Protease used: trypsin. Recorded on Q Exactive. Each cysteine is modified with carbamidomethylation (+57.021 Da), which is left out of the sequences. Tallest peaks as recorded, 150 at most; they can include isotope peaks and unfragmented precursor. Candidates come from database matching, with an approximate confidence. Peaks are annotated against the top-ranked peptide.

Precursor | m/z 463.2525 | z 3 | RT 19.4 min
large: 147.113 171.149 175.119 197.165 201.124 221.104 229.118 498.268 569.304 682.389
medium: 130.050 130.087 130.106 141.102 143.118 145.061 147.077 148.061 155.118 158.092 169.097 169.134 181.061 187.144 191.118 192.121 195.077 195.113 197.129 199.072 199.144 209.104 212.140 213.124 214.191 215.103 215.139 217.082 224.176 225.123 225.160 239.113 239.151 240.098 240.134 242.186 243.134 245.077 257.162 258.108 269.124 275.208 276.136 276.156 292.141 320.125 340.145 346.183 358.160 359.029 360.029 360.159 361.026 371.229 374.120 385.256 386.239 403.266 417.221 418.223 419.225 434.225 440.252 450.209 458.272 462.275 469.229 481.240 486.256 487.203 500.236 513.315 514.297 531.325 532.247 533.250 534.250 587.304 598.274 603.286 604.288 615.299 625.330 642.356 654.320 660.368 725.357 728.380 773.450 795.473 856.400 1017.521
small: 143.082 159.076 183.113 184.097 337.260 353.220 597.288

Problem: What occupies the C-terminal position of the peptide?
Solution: K, that is, lysine.

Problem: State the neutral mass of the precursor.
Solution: From (m/z − 1.00728) × 3 we get 1386.736 Da.

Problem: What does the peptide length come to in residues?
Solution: Peptide length = 11 residues.

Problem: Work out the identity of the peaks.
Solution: y1 (147.113) | y2 (275.208) | y3 (403.266) | y4 (531.325) | y5 (660.368) | y6 (773.450) | y8 (1017.521) | b2 (242.186) | b3 (371.229) | b4 (486.256) | b5 (615.299) | b6 (728.380) | y1-NH3 (130.087) | y3-H2O (385.256) | y3-NH3 (386.239) | y4-H2O (513.315) | y4-NH3 (514.297) | y5-H2O (642.356) | b2-H2O (224.176) | b2-NH3 (225.160) | b3-H2O (353.220) | b4-NH3 (469.229) | b5-H2O (597.288) | b5-NH3 (598.274) | a2 (214.191) | a5 (587.304)

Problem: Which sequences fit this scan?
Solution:
1. KLEDELEQQKK (secure, 99%)

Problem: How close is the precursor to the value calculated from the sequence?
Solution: The deviation from the calculated m/z of 463.2524 is +0.2 ppm.

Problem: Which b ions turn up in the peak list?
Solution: b2, b3, b4, b5 and b6.